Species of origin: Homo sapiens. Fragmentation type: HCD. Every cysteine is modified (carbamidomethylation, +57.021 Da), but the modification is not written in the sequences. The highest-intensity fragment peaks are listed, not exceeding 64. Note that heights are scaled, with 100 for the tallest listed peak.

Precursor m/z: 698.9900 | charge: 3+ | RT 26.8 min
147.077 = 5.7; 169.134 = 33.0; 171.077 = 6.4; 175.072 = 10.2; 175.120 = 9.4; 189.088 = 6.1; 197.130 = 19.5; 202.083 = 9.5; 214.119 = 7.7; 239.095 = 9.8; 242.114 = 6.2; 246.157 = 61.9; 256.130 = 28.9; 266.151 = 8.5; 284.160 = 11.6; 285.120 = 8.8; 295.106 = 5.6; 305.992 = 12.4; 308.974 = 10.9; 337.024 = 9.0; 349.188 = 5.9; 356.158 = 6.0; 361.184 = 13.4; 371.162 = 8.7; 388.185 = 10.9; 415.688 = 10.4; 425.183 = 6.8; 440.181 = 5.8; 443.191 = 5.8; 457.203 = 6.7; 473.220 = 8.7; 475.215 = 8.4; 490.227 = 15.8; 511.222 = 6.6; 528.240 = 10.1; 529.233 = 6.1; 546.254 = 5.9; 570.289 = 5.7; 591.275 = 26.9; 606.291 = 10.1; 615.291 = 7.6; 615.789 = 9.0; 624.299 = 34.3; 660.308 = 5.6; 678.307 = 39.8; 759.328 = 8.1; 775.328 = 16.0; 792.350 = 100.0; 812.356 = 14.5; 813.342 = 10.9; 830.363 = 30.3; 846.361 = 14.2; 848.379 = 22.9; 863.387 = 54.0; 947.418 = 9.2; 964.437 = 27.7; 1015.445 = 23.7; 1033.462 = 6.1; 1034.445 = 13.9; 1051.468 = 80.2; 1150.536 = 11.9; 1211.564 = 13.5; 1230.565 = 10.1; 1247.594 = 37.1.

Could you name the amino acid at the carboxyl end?
R = arginine.

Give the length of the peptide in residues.
It has 22 residues.

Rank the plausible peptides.
#1 SSVNSAGSSAPVSTANSTEDAR: 0.99

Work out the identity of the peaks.
y1 +R 175.120 | y2 +A 246.157 | y3 +D 361.184 | y4 +E 490.227 | y5 +T 591.275 | y6 +S 678.307 | y7 +N 792.350 | y8 +A 863.387 | y9 +T 964.437 | y10 +S 1051.468 | y11 +V 1150.536 | y12 +P 1247.594 | y12 2+ 624.299 | b2 +SS 175.072 | b4 +VN 388.185 | b5 +S 475.215 | b6 +A 546.254 | b10 848.379 | y7-NH3 775.328 | y8-NH3 846.361 | y9-NH3 947.418 | y10-H2O 1033.462 | y10-NH3 1034.445 | y12-NH3 1230.565 | y12-H2O 2+ 615.291 | y12-NH3 2+ 615.789 | b3-H2O 256.130 | b5-H2O 457.203 | b6-H2O 528.240 | b9-H2O 759.328 | b10-H2O 830.363 | a2 147.077 | internal PV-CO 169.134 | internal ST-H2O 171.077 | internal ST 189.088 | internal PV 197.130 | internal NS 202.083 | internal VN 214.119 | internal PVS-H2O 266.151 | internal PVS 284.160 | internal PVSTAN 570.289

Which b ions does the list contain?
b2, b4, b5, b6 and b10.